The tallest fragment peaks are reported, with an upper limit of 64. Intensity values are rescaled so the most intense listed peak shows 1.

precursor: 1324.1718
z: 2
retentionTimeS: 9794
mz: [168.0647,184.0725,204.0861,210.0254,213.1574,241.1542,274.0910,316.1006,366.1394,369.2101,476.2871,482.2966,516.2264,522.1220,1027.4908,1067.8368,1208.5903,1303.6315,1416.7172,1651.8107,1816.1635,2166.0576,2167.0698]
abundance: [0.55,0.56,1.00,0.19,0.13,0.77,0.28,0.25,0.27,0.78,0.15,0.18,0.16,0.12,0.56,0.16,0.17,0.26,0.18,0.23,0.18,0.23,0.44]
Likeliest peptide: (fo)-LVQLPTTTDSFLYLGAEYMSTIR (low)
Precursor neutral mass: 2646.329 Da
Labelled peaks: 369.2101 [b3], 241.1542 [b2], 1027.4908 [y9], 2167.0698 [y19 isotope], 1303.6315 [y11], 2166.0576 [y19], 482.2966 [b4], 1416.7172 [y12], 516.2264 [internal-PTTTD], 476.2871 [y4], 213.1574 [a2]

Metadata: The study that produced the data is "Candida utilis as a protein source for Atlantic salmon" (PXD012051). The origin of the sample is Salmo salar. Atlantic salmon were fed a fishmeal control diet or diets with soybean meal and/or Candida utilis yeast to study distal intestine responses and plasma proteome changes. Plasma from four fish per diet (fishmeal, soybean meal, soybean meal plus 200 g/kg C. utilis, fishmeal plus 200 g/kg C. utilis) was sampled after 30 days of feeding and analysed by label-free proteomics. Sample details: material: blood plasma. The peptides result from digestion with trypsin. The instrument was Q Exactive.